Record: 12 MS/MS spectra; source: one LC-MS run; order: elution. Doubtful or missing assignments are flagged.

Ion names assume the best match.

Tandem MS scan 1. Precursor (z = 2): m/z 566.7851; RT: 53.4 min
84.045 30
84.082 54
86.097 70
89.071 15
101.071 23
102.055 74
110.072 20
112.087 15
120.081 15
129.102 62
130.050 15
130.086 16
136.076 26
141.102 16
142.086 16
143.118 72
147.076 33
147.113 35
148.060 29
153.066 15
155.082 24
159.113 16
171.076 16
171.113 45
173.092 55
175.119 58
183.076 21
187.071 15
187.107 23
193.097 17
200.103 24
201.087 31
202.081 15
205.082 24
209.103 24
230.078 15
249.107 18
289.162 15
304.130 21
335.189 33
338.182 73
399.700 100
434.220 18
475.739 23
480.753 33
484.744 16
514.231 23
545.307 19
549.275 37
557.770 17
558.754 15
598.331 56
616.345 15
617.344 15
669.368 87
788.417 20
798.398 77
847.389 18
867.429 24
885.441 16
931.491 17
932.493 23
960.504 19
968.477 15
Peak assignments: {"y2 +AG": 147.076, "b5": 598.331, "b6 +A": 669.368, "b6++": 335.189, "b8 +ES": 885.441, "b8-H2O": 867.429, "b8-H2O++": 434.220, "b9-H2O": 968.477, "b9-H2O++": 484.744, "imm. E-H2O": 84.045, "imm. L/I": 86.097, "imm. E": 102.055, "imm. R-NH3": 112.087}
Rank 1: [+57.0215]-RLAEAAESTAG
How sure: possible
Runners-up: RLAE[+57.0215]AAESTAG - unlikely
Localization is not certain.

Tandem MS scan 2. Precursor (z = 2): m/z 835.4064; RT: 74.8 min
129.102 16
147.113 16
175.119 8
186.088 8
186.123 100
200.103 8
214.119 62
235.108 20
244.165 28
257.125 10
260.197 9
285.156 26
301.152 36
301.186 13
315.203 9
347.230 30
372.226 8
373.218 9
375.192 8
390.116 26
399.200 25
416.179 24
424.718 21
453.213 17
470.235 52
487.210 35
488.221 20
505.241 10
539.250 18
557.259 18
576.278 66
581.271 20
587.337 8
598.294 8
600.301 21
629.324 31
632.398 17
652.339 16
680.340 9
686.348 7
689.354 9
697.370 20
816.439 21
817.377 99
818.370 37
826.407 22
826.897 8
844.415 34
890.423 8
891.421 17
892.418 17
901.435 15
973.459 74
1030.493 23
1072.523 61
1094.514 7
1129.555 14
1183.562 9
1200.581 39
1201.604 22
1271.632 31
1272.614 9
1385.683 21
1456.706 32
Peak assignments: -
Rank 1: none found

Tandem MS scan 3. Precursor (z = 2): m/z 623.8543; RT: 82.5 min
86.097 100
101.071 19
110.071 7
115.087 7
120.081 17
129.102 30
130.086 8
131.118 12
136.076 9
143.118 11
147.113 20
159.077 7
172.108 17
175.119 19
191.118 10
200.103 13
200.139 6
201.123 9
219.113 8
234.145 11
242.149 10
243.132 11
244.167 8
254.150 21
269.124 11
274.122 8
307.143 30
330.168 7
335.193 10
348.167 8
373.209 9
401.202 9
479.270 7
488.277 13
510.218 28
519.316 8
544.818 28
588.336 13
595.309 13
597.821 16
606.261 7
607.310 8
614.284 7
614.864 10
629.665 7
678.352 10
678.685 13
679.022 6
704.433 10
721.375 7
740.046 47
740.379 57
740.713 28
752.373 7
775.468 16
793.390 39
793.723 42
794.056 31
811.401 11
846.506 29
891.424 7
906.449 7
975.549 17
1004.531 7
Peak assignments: {"y1 +K": 147.113, "y2 +S": 234.145, "y3 +T": 335.193, "y5 +AL": 519.316, "y6 +K[+57.0215]": 704.433, "y7 +A": 775.468, "y8 +A": 846.506, "y9 +E": 975.549, "y9++": 488.277, "y10++ +L": 544.818, "y11++ +S": 588.336, "b2 +AS": 159.077, "b4 +LE": 401.202, "y1-H2O": 129.102, "y1-NH3": 130.086, "y9-H2O++": 479.270, "b3-H2O": 254.150, "a3": 244.167, "a4": 373.209, "int SLE": 330.168, "imm. L/I": 86.097}
Rank 1: ASLEAAK[+57.0215]ALTSK
How sure: probable

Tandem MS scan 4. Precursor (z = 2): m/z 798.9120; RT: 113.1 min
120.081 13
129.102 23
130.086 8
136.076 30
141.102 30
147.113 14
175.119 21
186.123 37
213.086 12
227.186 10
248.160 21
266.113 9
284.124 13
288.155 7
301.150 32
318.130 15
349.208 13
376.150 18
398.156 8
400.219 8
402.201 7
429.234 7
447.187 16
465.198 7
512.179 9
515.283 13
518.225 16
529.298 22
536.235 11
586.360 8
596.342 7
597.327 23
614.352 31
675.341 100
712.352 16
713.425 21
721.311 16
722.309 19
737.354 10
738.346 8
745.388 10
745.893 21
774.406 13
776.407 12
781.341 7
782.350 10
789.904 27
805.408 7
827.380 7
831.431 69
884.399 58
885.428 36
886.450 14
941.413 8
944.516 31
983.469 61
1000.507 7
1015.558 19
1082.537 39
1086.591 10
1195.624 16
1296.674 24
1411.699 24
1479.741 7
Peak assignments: {"y1 +K": 147.113, "y2 +T": 248.160, "y3 +T": 349.208, "y5 +TF": 597.327, "y6 +D": 712.352, "y7 +D": 827.380, "y8 +G": 884.399, "y9 +V": 983.469, "y10 +V": 1082.537, "y11 +L": 1195.624, "y12 +T": 1296.674, "y13 +D": 1411.699, "b1 +[+57.0215]-K": 186.123, "b2 +D": 301.150, "b3 +T": 402.201, "b4 +L": 515.283, "b5 +V": 614.352, "b6 +V": 713.425, "b9 +GDD": 1000.507, "b12++ +TFT": 675.341, "y1-H2O": 129.102, "y1-NH3": 130.086, "b2-NH3": 284.124, "b5-H2O": 596.342, "a5": 586.360, "precursor-H2O++": 789.904, "int DTLV": 429.234, "int DTFT": 465.198, "imm. F": 120.081}
Rank 1: [+57.0215]-KDTLVVGDDTFTTK
How sure: likely
Runners-up: K[+57.0215]DTLVVGDDTFTTK - unlikely
Localization is not certain.

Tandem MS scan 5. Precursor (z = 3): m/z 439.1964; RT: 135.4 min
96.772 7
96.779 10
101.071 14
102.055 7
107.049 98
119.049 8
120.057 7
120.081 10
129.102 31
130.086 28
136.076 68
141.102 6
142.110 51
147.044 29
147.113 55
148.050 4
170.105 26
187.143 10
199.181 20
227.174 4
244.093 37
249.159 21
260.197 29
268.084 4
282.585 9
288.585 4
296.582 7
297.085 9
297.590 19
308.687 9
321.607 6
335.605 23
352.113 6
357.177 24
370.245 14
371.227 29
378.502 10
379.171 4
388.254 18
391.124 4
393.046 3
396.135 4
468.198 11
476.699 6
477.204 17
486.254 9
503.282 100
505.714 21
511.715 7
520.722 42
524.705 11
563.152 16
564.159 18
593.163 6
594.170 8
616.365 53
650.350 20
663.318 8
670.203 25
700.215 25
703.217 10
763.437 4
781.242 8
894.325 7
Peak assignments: {"y1 +K": 147.113, "y2 +I": 260.197, "y3 +Q": 388.254, "y4 +D": 503.282, "y5 +L": 616.365, "y5++": 308.687, "y8++ +PGE[+52.9115]": 476.699, "b6": 700.215, "y1-H2O": 129.102, "y1-NH3": 130.086, "y3-H2O": 370.245, "y3-NH3": 371.227, "y4-NH3": 486.254, "a2": 249.159, "int LDQ": 357.177, "imm. Q": 101.071, "imm. Y": 136.076}
Rank 1: YLSPGELDQIK with an iron(III) ion in place of three protons (+52.911 Da); the site is not settled
How sure: probable

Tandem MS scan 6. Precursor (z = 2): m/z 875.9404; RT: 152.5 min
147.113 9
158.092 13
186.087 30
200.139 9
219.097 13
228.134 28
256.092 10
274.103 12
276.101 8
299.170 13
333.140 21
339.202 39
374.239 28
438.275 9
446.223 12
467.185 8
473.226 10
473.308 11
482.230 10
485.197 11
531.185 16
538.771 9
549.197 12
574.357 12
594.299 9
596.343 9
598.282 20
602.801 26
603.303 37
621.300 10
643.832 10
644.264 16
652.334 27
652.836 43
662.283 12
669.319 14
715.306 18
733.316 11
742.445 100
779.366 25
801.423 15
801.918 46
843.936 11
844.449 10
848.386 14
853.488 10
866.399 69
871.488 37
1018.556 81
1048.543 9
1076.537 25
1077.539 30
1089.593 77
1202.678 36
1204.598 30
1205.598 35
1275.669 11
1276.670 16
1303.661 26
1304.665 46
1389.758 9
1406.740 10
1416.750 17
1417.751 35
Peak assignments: {"y1 +K": 147.113, "y3 +NI": 374.239, "y4 +V": 473.308, "y5 +T": 574.357, "y7 +PA": 742.445, "y8 +E": 871.488, "y9 +F": 1018.556, "y10 +A": 1089.593, "y11 +L": 1202.678, "y13 +GM[+15.9949]": 1406.740, "b3 +GTD": 274.103, "b6 +AGM[+15.9949]": 549.197, "b7 +L": 662.283, "b8 +A": 733.316, "b3-H2O": 256.092, "b6-CH4SO": 485.197, "b6-H2O": 531.185, "b7-CH4SO": 598.282, "b8-CH4SO": 669.319, "b8-H2O": 715.306, "precursor-CH4SO++": 843.936, "int AGM[+15.9949]": 276.101, "int PATVNI": 596.343}
Rank 1: GTDAGM[+15.9949]LAFEPATVNIK
How sure: confident

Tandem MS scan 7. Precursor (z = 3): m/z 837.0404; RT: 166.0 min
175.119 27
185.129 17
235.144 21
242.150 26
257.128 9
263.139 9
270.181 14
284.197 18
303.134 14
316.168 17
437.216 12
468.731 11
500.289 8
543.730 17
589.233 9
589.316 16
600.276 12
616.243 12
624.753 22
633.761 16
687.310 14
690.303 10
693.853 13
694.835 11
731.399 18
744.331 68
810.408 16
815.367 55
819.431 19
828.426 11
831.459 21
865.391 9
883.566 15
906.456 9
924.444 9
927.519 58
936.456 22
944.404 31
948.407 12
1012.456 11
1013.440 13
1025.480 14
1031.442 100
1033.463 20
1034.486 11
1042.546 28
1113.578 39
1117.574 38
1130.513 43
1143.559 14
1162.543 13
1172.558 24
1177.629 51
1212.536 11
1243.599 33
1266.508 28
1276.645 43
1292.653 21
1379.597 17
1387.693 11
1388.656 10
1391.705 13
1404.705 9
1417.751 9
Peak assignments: {"y1 +R": 175.119, "y3 +FD": 437.216, "y4 +Y": 600.276, "y5 +S": 687.310, "y6 +G": 744.331, "y7 +A": 815.367, "y8 +E": 944.404, "y9 +S": 1031.442, "y10 +V": 1130.513, "y11 +L": 1243.599, "b8": 948.407, "b11 +C[+57.0215]SA": 1266.508, "b11++": 633.761, "b12 +L": 1379.597, "b12++": 690.303, "y9-H2O": 1013.440, "b10-H2O++": 589.233, "b11-H2O++": 624.753, "int ALV": 284.197}
Rank 1: [+57.0215]-KMETTQGDC[+57.0215]SALVSEAGSYFDR
How sure: unlikely
Runners-up: K[+57.0215]METTQGDC[+57.0215]SALVSEAGSYFDR - unlikely; KME[+57.0215]TTQGDC[+57.0215]SALVSEAGSYFDR - unlikely; KMETTQGD[+57.0215]C[+57.0215]SALVSEAGSYFDR - unlikely
Localization is not certain.

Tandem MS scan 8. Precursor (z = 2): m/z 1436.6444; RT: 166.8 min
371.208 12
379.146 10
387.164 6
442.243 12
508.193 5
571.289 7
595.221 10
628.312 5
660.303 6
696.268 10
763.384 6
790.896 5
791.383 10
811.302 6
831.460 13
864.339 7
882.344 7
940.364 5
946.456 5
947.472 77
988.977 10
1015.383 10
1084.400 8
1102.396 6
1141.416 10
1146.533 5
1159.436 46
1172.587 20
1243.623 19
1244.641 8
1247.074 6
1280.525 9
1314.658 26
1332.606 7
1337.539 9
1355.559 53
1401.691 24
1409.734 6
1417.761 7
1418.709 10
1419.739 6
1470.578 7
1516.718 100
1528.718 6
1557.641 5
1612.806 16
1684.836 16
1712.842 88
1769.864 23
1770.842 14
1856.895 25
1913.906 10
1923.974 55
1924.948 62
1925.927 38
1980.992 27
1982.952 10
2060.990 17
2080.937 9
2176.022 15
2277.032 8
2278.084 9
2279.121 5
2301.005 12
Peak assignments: {"y4": 379.146, "y5 +E": 508.193, "y6 +S": 595.221, "y7 +T": 696.268, "y8 +D": 811.302, "y10 +GF": 1015.383, "y12 +GS": 1159.436, "y14 +PV": 1355.559, "y15 +D": 1470.578, "y16 +S": 1557.641, "y22": 2080.937, "y24 +GY": 2301.005, "b3 +ALW": 371.208, "b4 +A": 442.243, "b5 +E": 571.289, "b6 +G": 628.312, "b7 +Y": 791.383, "b8 +R": 947.472, "b11 +PGA": 1172.587, "b12 +A": 1243.623, "b13 +A": 1314.658, "b14 +S": 1401.691, "b15 +D": 1516.718, "b17 +PV": 1712.842, "b18 +G": 1769.864, "b19 +S": 1856.895, "b20 +G": 1913.906, "b21 +F": 2060.990, "b22 +D": 2176.022, "b23 +T": 2277.032, "b25++ +SE": 1247.074, "y9-H2O": 940.364, "y11-H2O": 1084.400, "y12-H2O": 1141.416, "y14-H2O": 1337.539, "b27-NH3++": 1332.606, "a17": 1684.836, "int WAE": 387.164}
Rank 1: ALWAEGYRPGAAASDPVGSGFDTSETSDG isolated at M+1
How sure: confident

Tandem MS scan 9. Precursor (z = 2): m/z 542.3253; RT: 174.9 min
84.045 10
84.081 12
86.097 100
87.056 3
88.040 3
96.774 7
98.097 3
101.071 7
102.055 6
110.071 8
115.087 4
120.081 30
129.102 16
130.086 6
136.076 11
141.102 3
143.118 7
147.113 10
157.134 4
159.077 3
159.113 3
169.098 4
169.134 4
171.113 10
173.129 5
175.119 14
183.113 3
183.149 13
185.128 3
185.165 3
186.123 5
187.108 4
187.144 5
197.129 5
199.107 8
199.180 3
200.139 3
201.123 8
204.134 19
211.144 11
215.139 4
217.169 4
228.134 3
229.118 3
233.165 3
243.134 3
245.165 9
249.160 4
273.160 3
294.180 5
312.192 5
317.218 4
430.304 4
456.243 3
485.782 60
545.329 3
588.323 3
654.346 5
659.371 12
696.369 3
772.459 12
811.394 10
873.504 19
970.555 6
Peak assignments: {"y1 +K": 147.113, "y2 +G": 204.134, "y3 +I": 317.218, "y4 +L": 430.304, "y5 +D": 545.329, "y6 +N": 659.371, "y7 +I": 772.459, "y8 +T": 873.504, "y9 +P": 970.555, "y9++": 485.782, "b2 +LP": 211.144, "b3 +T": 312.192, "b6 +IND": 654.346, "y1-H2O": 129.102, "y1-NH3": 130.086, "y2-H2O": 186.123, "y2-NH3": 187.108, "b3-H2O": 294.180, "a2": 183.149, "int IG-CO": 143.118, "int IG": 171.113, "int TI-CO": 187.144, "int TI-H2O": 197.129, "int PT": 199.107, "int IN-CO": 200.139, "int DL-CO": 201.123, "int TI": 215.139, "int IN": 228.134, "int DL": 229.118, "int INDL": 456.243, "imm. K-NH3": 84.081, "imm. L/I": 86.097, "imm. N": 87.056, "imm. D": 88.040}
Rank 1: LPTINDLIGK
How sure: confident

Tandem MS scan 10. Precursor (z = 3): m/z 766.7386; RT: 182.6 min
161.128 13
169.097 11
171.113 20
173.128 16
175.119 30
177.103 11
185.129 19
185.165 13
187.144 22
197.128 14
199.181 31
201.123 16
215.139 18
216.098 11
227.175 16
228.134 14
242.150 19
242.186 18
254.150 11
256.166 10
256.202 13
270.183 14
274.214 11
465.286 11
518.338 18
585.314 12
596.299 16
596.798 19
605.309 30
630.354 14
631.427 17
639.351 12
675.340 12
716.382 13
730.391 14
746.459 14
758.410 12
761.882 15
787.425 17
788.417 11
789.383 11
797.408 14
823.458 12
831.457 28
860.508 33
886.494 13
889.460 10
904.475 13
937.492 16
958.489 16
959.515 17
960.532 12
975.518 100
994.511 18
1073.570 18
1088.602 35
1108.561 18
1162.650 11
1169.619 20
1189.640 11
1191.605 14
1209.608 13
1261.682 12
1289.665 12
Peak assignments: {"y1 +R": 175.119, "y6": 716.382, "y7 +A": 787.425, "y8 +V": 886.494, "y15++": 797.408, "y17++ +AL": 889.460, "b10-NH3": 1073.570, "a2": 201.123}
Rank 1: EVYKALSIDAGTYVAGFSHLR isolated at M+1
How sure: probable

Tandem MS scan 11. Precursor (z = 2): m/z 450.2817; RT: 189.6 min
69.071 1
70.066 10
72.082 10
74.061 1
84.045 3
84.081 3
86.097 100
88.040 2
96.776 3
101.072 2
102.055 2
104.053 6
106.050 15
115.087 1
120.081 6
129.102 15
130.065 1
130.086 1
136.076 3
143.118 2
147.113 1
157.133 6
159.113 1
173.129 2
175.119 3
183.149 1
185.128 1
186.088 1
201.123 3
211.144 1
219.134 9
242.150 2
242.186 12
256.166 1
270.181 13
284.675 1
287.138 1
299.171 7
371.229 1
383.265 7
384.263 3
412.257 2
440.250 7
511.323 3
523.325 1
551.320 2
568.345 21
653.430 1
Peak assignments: {"y1 +S": 106.050, "y2 +L": 219.134, "b2 +[+57.0215]-VL": 270.181, "b3 +L": 383.265, "b4 +Q": 511.323, "b5 +G": 568.345, "y1-H2O": 88.040, "y2-H2O": 201.123, "y4-H2O": 371.229, "b5-NH3": 551.320, "a1": 129.102, "a2": 242.186, "int QG": 186.088, "int LQ": 242.150, "int LQG": 299.171, "int LLQG": 412.257, "imm. V": 72.082, "imm. Q-NH3": 84.045, "imm. L/I": 86.097, "imm. Q": 101.072}
Rank 1: [+57.0215]-VLLQGLLS
How sure: likely

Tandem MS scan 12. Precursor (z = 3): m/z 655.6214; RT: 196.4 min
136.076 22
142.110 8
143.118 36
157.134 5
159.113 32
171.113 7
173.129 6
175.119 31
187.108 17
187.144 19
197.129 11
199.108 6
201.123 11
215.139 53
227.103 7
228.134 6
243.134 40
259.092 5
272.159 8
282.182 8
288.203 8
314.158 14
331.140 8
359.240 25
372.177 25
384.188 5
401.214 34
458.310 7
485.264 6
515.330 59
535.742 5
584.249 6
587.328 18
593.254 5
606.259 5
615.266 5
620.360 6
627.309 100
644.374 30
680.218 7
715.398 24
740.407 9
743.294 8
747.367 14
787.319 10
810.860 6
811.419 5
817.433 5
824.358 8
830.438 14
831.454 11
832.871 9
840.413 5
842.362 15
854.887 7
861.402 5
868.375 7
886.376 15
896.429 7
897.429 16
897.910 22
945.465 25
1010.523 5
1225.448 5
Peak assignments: {"y1 +R": 175.119, "y3 +PE": 401.214, "y5 +PE": 627.309, "y5++": 314.158, "b2 +IE": 243.134, "b3 +E": 372.177, "b4 +L": 485.264, "b11": 1225.448, "y3-NH3": 384.188, "a2": 215.139, "int AIP": 282.182}
Rank 1: IEELMAAVDEAIPEPER with an iron(III) ion in place of three protons (+52.911 Da); the site is not settled
How sure: probable

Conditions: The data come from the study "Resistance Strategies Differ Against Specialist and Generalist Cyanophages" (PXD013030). Recorded for this sample: organism: Synechococcus; treatment: cyanophage infection. Protein cleavage by trypsin. Fragment spectra were generated by HCD and measured on Q Exactive.